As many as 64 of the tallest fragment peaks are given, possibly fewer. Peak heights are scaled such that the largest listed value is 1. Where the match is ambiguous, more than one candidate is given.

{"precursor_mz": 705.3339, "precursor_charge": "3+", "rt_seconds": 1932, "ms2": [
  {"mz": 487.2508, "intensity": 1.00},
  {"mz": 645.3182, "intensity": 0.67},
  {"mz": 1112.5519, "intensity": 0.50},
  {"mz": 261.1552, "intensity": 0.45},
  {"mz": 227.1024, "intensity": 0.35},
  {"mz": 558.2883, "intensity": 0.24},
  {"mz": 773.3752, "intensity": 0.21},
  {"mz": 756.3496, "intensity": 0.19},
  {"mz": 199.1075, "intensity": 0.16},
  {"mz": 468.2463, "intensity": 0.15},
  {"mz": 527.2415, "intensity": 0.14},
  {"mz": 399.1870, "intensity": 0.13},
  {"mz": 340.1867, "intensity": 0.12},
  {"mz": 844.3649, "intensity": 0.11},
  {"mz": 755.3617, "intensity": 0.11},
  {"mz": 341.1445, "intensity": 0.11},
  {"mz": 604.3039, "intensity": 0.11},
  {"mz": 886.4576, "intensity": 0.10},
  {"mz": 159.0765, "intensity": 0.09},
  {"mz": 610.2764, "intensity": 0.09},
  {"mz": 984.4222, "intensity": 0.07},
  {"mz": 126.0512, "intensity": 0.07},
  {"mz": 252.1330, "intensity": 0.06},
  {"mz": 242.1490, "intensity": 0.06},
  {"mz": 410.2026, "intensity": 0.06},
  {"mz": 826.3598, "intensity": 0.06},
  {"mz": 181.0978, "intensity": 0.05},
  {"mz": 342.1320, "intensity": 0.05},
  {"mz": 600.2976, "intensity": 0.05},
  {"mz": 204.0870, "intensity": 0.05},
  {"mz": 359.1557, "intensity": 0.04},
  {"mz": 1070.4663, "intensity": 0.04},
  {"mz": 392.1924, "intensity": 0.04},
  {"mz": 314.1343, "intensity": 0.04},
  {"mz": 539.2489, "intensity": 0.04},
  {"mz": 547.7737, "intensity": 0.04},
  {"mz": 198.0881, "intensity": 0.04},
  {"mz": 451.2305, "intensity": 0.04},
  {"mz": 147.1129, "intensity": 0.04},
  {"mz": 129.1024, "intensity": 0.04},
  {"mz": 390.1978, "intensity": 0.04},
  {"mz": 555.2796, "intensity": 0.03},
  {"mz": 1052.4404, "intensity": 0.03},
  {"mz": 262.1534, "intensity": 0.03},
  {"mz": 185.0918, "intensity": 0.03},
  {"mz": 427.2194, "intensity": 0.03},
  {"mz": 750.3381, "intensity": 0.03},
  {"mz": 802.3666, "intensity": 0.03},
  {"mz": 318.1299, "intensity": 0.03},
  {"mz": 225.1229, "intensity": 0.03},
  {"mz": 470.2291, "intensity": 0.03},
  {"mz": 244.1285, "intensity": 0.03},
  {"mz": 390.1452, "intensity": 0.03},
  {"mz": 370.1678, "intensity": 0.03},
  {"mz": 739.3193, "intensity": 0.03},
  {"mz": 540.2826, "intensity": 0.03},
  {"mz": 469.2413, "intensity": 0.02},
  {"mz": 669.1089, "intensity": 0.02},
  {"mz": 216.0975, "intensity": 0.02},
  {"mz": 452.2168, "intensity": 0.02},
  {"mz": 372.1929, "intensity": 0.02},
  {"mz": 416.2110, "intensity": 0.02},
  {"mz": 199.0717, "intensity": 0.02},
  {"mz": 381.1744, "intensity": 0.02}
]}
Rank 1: SAPTAEQTESPELQSAPENK
Certainty: near certain, 99%
Molecular formula: C87H140N24O37 | Calculated monoisotopic mass: 2112.9811 Da | Explained intensity: 84% | Cleavages seen: 11 of 19
Fragment matches: y1 +K = 147.1129; y2 +N = 261.1552; y3 +E = 390.1978; y4 +P = 487.2508; y4++ = 244.1285; y5 +A = 558.2883; y6 +S = 645.3182; y7 +Q = 773.3752; y8 +L = 886.4576; y10 +PE = 1112.5519; y11++ +S = 600.2976; b2 +SA = 159.0765; y1-H2O = 129.1024; y4-H2O = 469.2413; y4-NH3 = 470.2291; y5-H2O = 540.2826; y7-H2O = 755.3617; y7-NH3 = 756.3496; y10-H2O++ = 547.7737; b5-H2O = 410.2026; b6-H2O = 539.2489; b10-H2O = 984.4222; int. PT-H2O = 181.0978; int. SP = 185.0918; int. QS-H2O = 198.0881; int. PT = 199.1075; int. QS = 216.0975; int. PE = 227.1024; int. LQ = 242.1490; int. ESP = 314.1343; int. TES = 318.1299; int. PEL = 340.1867; int. PEN = 341.1445; int. EQT = 359.1557; int. PTAE = 399.1870; int. SPEL = 427.2194; int. PELQ = 468.2463; int. PTAEQ = 527.2415; int. PELQS = 555.2796

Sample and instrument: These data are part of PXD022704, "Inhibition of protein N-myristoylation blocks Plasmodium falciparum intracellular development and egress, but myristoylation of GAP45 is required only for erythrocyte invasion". The sample was sourced from Plasmodium falciparum 3D7. The study tests how inhibiting N-myristoyltransferase with IMP-1002 during schizogony affects protein myristoylation in synchronized blood-stage Plasmodium falciparum. Parasites were metabolically labelled with the myristic acid analogue YnMyr for 11 hours (34 to 45 hours post-invasion) in the presence of IMP-1002 or DMSO. Labelled proteins were click-tagged, enriched on neutravidin and quantified label-free, with 3 biological replicates each injected 3 times. Sample details: strain: 3D7; material: schizont-stage parasites (saponin-lysed infected erythrocytes); treatment: vehicle (DMSO); time: 11 hours labelling, 34 to 45 hours post-invasion; medium: RPMI 1640 with Albumax II; extract: YnMyr-labelled proteins, neutravidin enriched. Digest: trypsin. Mass spectrometer used: Q Exactive.